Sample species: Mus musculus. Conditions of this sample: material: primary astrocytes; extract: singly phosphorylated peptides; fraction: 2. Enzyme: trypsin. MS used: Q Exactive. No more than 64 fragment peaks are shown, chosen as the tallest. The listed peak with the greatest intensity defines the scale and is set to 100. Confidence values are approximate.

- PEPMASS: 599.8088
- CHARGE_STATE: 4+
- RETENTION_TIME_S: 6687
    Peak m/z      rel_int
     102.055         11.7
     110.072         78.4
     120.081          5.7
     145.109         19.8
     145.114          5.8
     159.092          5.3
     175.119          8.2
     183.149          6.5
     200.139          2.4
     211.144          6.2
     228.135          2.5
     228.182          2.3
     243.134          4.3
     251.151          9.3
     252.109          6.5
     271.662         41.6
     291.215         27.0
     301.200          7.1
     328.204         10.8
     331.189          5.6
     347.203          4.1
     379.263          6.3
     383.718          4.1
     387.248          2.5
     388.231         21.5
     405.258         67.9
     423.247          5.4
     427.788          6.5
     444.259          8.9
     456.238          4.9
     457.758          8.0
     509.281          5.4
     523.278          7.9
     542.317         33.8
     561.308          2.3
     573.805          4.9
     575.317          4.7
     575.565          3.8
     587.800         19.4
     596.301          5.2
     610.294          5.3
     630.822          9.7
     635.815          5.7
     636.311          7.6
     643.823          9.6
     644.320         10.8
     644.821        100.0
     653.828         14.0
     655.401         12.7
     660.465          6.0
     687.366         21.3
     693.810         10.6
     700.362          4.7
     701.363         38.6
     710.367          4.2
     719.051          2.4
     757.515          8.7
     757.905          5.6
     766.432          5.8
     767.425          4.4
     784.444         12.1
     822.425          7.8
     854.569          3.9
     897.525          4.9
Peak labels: b8-H3PO4^2 (644.821); Imm-H (110.072); y2 (405.258); y3^2 (271.662); b9-H3PO4^2 (701.363); y3 (542.317); y1 (291.215); y2-NH3 (388.231); whole tag (145.109); b7-H3PO4^2 (587.800); y4 (655.401); y5 (784.444); Imm-E (102.055); y4^2 (328.204); b8^2 (693.810); internal-LH (251.151); b5-H3PO4^2 (457.758); b6-H3PO4^2 (523.278); b11-H3PO4^2 (822.425); internal-HN (252.109); y5-H2O (766.432); b1 (331.189); b10-H3PO4^2 (757.905); b4^2 (423.247); Imm-W (159.092); y6 (897.525); precursor-H3PO4^4 (575.317); internal-IE (243.134); y5-H2O^2 (383.718); precursor-H3PO4^4 13C (575.565); y2-H2O (387.248); internal-NL (228.135); internal-NL-CO (200.139)
Best match: [iTRAQ4plex]-WQNK[iTRAQ4plex]S[Phospho]MENLIELHNK[iTRAQ4plex] - confident
Modifications: an iTRAQ 4-plex tag on the N-terminus, an iTRAQ 4-plex tag on K4, phosphorylation on S5 and an iTRAQ 4-plex tag on K15 | Error: -1.0 ppm | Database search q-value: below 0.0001 | Measured neutral mass: 2395.206 Da